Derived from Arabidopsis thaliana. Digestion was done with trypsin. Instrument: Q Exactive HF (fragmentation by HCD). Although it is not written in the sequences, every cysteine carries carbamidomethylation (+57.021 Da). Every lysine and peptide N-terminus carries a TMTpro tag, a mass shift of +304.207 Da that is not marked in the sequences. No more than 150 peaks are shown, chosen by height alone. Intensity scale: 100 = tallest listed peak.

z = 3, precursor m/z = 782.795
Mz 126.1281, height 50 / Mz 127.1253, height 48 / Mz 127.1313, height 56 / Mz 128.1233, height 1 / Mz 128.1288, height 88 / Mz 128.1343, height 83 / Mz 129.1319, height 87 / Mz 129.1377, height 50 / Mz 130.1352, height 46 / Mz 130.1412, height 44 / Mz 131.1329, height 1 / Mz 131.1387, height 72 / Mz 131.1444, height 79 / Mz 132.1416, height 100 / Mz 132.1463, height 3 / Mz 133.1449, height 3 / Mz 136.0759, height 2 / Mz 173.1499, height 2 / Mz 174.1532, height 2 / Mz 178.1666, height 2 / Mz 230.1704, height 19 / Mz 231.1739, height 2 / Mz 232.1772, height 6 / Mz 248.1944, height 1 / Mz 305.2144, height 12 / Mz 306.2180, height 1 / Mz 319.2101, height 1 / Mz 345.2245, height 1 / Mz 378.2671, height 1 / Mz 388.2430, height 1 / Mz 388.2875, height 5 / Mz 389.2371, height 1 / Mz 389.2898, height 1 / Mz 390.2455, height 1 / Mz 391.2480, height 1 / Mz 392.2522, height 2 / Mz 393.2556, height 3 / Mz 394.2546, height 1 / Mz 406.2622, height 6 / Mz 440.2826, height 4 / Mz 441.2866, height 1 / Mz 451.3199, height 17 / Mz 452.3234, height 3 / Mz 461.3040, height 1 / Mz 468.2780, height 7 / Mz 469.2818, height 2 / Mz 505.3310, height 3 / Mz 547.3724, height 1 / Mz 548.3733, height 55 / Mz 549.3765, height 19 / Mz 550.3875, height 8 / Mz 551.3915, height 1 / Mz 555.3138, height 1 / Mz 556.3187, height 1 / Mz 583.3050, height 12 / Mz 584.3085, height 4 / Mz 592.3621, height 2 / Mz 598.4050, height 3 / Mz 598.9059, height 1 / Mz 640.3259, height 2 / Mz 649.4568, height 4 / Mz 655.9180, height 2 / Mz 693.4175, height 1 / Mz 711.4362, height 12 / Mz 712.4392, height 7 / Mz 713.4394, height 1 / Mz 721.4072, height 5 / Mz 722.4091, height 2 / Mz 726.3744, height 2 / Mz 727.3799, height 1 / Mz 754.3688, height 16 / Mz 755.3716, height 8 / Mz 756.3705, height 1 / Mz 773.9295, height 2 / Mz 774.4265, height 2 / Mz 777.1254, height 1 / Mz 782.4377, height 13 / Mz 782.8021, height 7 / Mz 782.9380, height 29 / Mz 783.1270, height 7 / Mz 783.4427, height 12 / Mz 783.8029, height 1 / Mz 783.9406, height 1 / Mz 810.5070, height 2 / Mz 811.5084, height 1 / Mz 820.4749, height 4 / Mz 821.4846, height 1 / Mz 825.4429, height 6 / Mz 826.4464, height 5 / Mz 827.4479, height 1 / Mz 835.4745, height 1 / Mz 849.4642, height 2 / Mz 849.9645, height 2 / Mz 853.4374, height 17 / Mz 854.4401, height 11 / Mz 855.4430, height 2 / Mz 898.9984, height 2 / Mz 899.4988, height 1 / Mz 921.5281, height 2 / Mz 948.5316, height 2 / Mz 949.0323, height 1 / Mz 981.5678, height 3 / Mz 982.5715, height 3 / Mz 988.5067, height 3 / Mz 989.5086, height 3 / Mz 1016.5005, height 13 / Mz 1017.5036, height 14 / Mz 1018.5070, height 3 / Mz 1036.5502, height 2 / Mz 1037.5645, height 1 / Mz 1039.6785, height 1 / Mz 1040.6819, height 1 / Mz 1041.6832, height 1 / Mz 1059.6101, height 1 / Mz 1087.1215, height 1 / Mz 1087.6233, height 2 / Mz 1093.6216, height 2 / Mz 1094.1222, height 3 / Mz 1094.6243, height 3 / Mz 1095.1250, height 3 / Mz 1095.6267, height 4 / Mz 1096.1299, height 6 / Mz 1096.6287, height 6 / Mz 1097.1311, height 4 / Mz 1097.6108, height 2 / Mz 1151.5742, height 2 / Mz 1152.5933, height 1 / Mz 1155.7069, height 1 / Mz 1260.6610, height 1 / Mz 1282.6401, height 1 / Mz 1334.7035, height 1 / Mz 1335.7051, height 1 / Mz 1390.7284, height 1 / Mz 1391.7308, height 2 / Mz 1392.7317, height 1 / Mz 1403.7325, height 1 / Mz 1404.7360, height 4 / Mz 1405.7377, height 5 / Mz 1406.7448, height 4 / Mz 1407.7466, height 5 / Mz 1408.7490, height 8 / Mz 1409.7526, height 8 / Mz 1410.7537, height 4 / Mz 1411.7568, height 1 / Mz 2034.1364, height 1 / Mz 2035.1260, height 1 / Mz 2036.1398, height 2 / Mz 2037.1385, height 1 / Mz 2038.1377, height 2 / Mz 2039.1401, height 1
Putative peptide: TVSEVTDDNKVVK
Match confidence: near certain
Mods: only the fixed ones
Molecular formula: C84[13C]21H179N19[15N]6O33
Calculated monoisotopic mass: 2345.3624 Da
Matched intensity: 65%
Observed mass: 2345.363 Da
Residues the ladder does not order: N9-K10
Fragment matches:
132.1416  reporter ion
128.1288  reporter ion
129.1319  reporter ion
128.1343  reporter ion
131.1444  reporter ion
131.1387  reporter ion
127.1313  reporter ion
126.1281  reporter ion
129.1377  reporter ion
127.1253  reporter ion
130.1352  reporter ion
130.1412  reporter ion
451.3199  y1
305.2144  cleaved tag
550.3875  y2
406.2622  b1
721.4072  b4
649.4568  y3
820.4749  b5
132.1463  reporter ion
133.1449  reporter ion
505.3310  b2
598.4050  y5++
452.3234  y1 iso1
1036.5502  b7
1151.5742  b8
849.9645  b10++ iso1
592.3621  b3
849.4642  b10++
898.9984  b11++
655.9180  y6++
921.5281  b6
722.4091  b4 iso1
948.5316  b12++
598.9059  y5++ iso1
899.4988  b11++ iso1
949.0323  b12++ iso1
551.3915  y2 iso1
378.2671  a1
821.4846  b5 iso1
131.1329  reporter ion
128.1233  reporter ion
306.2180  cleaved tag iso1
777.1254  parent-NH3+++
Probably mixed in: YDGNVYPK/2 at m/z 782.44, with y2 548.3733, b2 583.3050, b3 640.3259, y3 711.4362, b4 754.3688, y4 810.5070, b5 853.4374, y6 981.5678, b6 1016.5005